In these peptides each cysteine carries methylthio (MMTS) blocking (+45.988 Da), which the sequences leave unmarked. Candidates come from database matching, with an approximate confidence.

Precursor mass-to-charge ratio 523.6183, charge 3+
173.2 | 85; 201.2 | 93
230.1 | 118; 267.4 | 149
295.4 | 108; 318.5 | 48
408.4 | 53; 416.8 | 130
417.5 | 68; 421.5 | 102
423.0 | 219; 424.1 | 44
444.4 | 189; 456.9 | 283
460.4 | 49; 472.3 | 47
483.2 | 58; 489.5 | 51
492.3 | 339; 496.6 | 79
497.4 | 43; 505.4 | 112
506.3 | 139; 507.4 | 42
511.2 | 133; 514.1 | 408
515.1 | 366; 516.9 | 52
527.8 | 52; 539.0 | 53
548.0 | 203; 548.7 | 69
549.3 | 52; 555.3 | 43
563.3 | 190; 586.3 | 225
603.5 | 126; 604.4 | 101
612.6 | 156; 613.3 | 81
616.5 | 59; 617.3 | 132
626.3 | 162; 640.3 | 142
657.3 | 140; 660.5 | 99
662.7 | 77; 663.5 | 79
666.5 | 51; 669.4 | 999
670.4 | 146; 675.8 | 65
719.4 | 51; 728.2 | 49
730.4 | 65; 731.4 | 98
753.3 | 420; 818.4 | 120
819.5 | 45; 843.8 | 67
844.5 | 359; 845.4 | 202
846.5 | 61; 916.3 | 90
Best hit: FAVAAAPAAAAAAAPEAK (90%)
Modifications: none
Formula: C71H113N19O21
Theoretical neutral mass: 1567.8358 Da
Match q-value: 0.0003
Organism: Bemisia tabaci
Peak assignments:
ion	m/z
b2-18 or y2-17	201.2
b10^2	421.5
y4	444.4
b11^2	456.9
b5	460.4
b12^2	492.3
b13^2	527.8
y13^2	555.3
b14^2	563.3
y6	586.3
y15^2	626.3
y7-17	640.3
y7	657.3
y16^2	675.8

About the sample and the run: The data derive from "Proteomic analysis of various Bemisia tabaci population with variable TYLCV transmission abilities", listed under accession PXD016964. Derived from Bemisia tabaci. Experimental condition: material: whole adult insects; medium: cotton seedlings. Proteolytic enzyme: trypsin. Source instrument: LTQ Orbitrap Velos. MS2 resolution: low (0.5 m/z tolerance).